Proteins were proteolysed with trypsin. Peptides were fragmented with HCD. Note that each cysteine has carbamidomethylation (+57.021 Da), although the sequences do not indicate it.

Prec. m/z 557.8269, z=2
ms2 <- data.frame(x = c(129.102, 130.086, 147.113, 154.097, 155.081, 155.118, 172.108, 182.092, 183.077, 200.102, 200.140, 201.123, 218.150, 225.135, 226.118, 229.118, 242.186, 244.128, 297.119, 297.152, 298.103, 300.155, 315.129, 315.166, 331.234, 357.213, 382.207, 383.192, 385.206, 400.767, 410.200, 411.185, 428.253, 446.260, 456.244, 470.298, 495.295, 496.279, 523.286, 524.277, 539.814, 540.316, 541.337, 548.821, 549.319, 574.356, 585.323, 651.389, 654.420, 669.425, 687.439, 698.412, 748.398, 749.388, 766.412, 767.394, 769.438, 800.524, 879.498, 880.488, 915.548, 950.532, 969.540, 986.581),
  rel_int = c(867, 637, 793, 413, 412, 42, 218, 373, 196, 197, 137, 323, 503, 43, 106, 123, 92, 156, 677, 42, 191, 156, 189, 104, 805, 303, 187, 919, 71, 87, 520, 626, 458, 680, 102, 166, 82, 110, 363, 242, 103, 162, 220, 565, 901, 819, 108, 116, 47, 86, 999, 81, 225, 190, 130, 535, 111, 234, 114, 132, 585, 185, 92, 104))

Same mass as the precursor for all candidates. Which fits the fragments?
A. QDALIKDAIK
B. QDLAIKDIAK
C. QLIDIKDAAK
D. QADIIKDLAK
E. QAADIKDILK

Option D.

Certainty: 99%
Peak annotations: y6 687.439, y1-H2O 129.102, y5 574.356, y3 331.234, y1 147.113, y4 446.260, b3-H2O 297.119, y1-NH3 130.086, b4-NH3 411.185, y8 915.548, precursor-H2O^2 548.821, b7-NH3 767.394, b4-H2O 410.200, y2 218.150, y4-H2O 428.253, b2-H2O 182.092, b5-H2O 523.286, y2-NH3 201.123, IKD internal 357.213, y7 800.524, a2 172.108, b2 200.102, b2-NH3 183.077, b3-NH3 298.103, b3 315.129, b9-H2O 950.532, DIIK internal 470.298, KD internal 244.128, ADI internal 300.155, y2-H2O 200.140, b7-H2O 766.412, DI internal 229.118, b8-H2O 879.498, y9 986.581, IK internal 242.186, y7^2 400.767, y6-H2O 669.425